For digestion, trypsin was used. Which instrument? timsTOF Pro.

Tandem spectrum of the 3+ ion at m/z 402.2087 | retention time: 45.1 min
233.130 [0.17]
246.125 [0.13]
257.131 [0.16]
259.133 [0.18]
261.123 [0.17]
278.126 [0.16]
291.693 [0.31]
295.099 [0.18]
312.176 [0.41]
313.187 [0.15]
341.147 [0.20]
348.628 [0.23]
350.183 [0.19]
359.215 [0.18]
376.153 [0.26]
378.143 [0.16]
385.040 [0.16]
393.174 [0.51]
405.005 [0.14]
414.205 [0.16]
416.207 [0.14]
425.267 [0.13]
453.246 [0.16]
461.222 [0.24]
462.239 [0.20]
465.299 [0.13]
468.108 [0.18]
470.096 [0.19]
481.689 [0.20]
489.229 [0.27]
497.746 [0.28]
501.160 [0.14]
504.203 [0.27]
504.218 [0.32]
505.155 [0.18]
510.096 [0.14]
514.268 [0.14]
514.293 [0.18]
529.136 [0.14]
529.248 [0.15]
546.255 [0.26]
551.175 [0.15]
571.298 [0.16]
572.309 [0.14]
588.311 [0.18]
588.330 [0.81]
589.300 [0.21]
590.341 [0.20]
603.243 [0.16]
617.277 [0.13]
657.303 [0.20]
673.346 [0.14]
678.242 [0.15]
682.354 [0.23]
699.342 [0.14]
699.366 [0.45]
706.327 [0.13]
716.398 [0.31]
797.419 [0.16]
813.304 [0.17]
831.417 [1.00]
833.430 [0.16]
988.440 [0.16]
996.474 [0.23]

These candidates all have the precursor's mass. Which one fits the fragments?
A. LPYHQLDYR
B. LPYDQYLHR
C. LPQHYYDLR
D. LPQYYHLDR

Candidate B, LPYDQYLHR. The b and y ions that match come to 3 for A, 8 for B, 1 for C and 1 for D.

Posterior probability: 0.99
Assigned peaks: y2+ = 312.176, y3+ = 425.267, y4+ = 588.330, y5+ = 716.398, y6+ = 831.417, y6++ = 416.207, y7++ = 497.746, b4+ = 489.229, y4-NH3+ = 571.298, y5-NH3+ = 699.366, y5-NH3++ = 350.183, PYD internal = 376.153